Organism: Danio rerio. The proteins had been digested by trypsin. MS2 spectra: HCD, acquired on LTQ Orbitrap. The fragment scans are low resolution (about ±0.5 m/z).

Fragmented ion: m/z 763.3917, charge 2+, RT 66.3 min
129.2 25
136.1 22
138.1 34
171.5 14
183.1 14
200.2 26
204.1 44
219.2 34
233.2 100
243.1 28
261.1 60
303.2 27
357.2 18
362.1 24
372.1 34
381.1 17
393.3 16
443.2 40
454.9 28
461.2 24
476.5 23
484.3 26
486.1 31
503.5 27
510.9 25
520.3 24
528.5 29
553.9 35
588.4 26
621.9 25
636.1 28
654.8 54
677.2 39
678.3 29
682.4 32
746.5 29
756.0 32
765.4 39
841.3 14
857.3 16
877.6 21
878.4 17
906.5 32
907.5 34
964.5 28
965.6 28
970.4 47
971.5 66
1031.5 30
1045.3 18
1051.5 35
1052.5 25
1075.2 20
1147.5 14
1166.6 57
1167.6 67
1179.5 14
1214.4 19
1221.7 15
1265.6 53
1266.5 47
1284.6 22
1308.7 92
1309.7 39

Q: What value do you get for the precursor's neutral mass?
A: The neutral mass is 1524.769 Da, from (m/z − 1.00728) × 2.

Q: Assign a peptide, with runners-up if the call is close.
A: IFVDSSISSSAEVGK, probability 0.99

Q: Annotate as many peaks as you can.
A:
129.2 y1-H2O
204.1 y2
233.2 a2
243.1 b2-H2O
261.1 b2
303.2 y3
677.2 y7
877.6 y9
964.5 y10
1051.5 y11
1052.5 y11 isotope
1166.6 y12
1265.6 y13
1266.5 y13 isotope

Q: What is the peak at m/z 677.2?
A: The m/z 677.2 peak is y7, meaning the last 7 residues (SSAEVGK), charge 1+.

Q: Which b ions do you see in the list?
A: b2.